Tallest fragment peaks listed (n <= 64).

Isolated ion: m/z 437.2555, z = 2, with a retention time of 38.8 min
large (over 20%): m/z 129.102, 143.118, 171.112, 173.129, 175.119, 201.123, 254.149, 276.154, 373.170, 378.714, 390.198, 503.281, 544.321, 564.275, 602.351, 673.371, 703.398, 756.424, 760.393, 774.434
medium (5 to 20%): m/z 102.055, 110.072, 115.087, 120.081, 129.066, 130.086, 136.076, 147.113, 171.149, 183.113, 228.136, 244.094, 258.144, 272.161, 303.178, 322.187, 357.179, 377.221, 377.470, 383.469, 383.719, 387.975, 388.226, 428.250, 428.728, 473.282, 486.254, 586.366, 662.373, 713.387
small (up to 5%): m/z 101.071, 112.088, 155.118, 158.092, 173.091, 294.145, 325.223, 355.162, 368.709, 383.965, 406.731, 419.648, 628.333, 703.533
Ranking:
1. VATVLNEK (99%)
PTMs: none; Precursor error: -0.3 ppm; Backbone bonds with an ion: 7 of 7; Neutral mass: 872.496 Da; Order not fixed by the main ion series: none
Assignments: y1 = 147.113, y2 = 276.154, y3 = 390.198, y4 = 503.281, y5 = 602.351, y6 = 703.398, y7 = 774.434, b2 = 171.112, b3 = 272.161, y1-H2O = 129.102, y1-NH3 = 130.086, y2-H2O = 258.144, y3-NH3 = 373.170, y4-NH3 = 486.254, y7-H2O = 756.424, y7-H2O 2+ = 378.714, b3-H2O = 254.149, a2 = 143.118, prec-H2O 2+ = 428.250, AT internal = 173.091, TV-CO internal = 173.129, TV-H2O internal = 183.113, TV internal = 201.123, LN internal = 228.136, NE internal = 244.094, LNE internal = 357.179, immonium E = 102.055

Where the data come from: The protease used was trypsin. The experiment used Q Exactive as its mass spectrometer.